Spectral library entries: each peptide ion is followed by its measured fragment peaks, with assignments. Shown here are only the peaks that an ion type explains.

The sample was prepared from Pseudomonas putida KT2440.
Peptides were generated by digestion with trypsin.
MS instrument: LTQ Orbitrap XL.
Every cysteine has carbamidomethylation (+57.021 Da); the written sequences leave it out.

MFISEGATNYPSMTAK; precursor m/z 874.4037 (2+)
129.102 7 y1-H2O
201.123 3 y2-NH3
251.120 76 a2
279.115 100 b2
319.198 6 y3
392.198 12 b3
634.319 70 y6
797.384 22 y7
1012.471 28 y9
1083.508 10 y10
1140.528 51 y11
1269.573 16 y12
1356.607 49 y13
1469.701 7 y14
Estimated confidence: firm, 99%